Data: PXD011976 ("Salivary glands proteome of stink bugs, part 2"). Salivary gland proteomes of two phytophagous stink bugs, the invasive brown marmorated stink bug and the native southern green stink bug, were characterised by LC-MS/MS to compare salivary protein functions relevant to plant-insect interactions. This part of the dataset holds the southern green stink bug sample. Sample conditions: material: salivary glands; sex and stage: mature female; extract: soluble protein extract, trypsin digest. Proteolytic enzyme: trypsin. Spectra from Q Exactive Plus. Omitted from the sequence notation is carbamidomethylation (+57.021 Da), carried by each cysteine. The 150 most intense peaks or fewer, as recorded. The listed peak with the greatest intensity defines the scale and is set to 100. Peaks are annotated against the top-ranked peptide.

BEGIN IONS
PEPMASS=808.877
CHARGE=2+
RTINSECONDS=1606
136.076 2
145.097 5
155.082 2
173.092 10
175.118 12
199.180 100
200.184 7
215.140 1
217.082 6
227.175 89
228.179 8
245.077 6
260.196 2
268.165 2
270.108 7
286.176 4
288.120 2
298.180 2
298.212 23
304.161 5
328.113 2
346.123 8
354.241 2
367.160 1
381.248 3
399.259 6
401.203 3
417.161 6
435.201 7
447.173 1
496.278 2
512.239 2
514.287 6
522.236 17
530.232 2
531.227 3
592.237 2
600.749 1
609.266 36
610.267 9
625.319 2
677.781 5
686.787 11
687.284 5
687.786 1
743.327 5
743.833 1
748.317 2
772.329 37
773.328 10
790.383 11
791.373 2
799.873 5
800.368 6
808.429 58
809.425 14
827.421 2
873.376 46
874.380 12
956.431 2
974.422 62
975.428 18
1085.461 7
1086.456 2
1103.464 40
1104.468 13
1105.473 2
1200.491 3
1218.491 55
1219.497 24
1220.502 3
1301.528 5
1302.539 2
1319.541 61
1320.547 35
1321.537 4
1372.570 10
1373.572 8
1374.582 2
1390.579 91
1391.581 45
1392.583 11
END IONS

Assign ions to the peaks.
136.076 -> imm. Y, 145.097 -> internal-AT-28, 155.082 -> internal-AT-18, 173.092 -> internal-AT, 175.118 -> y1, 199.180 -> a2, 200.184 -> a2 13C, 217.082 -> internal-TD, 227.175 -> b2, 228.179 -> b2 13C, 245.077 -> internal-DE, 268.165 -> internal-LAT-18, 270.108 -> internal-ATD-18, 286.176 -> internal-LAT, 288.120 -> internal-ATD, 298.212 -> b3, 304.161 -> y2, 328.113 -> internal-TDE-18, 346.123 -> internal-TDE, 381.248 -> b4-18, 399.259 -> b4, 401.203 -> internal-LATD, 417.161 -> internal-ATDE, 435.201 -> y3, 447.173 -> internal-TDET, 496.278 -> b5-18, 514.287 -> b5, 522.236 -> y4, 592.237 -> y5-17, 600.749 -> y10-18^2+, 609.266 -> y5, 610.267 -> y5 13C, 625.319 -> b6-18, 686.787 -> y12-18^2+, 687.284 -> y12-18^2+ 13C, 687.786 -> y12-18^2+ 13C2, 743.327 -> y13-18^2+, 743.833 -> y13-18^2+ 13C, 772.329 -> y6, 773.328 -> y6 13C, 799.873 -> prec-18^2+, 800.368 -> prec-17^2+, 827.421 -> b8-18, 873.376 -> y7, 874.380 -> y7 13C, 974.422 -> y8, 975.428 -> y8 13C, 1085.461 -> y9-18, 1086.456 -> y9-18 13C, 1103.464 -> y9, 1104.468 -> y9 13C, 1105.473 -> y9 13C2, 1200.491 -> y10-18, 1218.491 -> y10, 1219.497 -> y10 13C, 1220.502 -> y10 13C2, 1301.528 -> y11-18, 1302.539 -> y11-18 13C, 1319.541 -> y11, 1320.547 -> y11 13C, 1372.570 -> y12-18, 1373.572 -> y12-18 13C, 1374.582 -> y12-18 13C2, 1390.579 -> y12, 1391.581 -> y12 13C, 1392.583 -> y12 13C2

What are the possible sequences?
LLATDETTYSSMER (prob. 0.99)

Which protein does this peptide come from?
NAD-dependent protein deacetylase (NEZAVI_LOCUS3433, A0A9P0ECM0), residues 344 to 357.

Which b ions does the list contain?
b2, b3, b4 and b5.

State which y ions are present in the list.
y1, y2, y3, y4, y5, y6, y7, y8, y9, y10, y11 and y12.